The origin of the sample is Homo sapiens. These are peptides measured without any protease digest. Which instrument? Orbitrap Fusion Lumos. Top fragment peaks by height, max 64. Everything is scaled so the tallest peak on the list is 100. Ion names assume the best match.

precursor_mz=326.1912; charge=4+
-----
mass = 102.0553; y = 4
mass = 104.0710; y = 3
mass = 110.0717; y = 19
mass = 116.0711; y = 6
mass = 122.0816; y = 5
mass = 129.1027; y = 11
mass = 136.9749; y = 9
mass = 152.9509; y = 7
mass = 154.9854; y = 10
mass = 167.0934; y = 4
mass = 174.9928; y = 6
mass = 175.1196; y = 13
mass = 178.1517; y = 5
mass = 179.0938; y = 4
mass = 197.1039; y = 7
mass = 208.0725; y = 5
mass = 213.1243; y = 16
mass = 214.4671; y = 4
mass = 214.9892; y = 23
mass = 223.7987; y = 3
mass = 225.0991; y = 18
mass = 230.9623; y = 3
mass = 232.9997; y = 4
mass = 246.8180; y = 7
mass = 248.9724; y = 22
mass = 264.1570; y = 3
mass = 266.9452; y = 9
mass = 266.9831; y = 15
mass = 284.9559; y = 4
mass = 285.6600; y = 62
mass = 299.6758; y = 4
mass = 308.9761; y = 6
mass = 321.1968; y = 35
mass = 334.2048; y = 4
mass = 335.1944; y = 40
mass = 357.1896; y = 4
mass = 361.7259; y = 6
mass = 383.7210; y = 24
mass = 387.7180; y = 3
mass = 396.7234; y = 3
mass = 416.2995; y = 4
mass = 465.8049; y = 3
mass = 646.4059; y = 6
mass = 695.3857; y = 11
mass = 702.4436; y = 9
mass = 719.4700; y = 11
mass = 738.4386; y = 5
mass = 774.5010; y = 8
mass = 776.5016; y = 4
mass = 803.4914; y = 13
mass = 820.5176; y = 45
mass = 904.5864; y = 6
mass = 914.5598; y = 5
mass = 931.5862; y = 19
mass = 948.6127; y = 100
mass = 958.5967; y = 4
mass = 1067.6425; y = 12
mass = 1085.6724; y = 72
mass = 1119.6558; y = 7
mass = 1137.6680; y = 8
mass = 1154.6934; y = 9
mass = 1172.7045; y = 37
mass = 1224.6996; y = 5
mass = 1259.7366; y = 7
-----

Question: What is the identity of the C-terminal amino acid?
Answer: It is arginine (R).

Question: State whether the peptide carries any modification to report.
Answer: Yes, this peptide has acetylation on the N-terminus.

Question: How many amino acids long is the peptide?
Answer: 10 residues.

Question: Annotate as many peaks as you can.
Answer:
y1: 175.1196
y3: 416.2995
y5: 719.4700
y6: 820.5176
y7: 948.6127
y8: 1085.6724
y9: 1172.7045
y5-NH3: 702.4436
y6-NH3: 803.4914
y7-NH3: 931.5862
y7-H2O²⁺: 465.8049
y9-H2O: 1154.6934
a1: 102.0553
internal-SH-CO: 197.1039
internal-SH: 225.0991
imm. H: 110.0717

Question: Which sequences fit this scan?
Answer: (ac)-SSHKTFRIKR
Match probability: 99%

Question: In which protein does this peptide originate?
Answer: Large ribosomal subunit protein eL39 (RPL39, P62891), residues 2 to 11.

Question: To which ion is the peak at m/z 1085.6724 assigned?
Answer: m/z 1085.6724 is assigned as y8, that is, the last 8 residues (HKTFRIKR), charge 1+.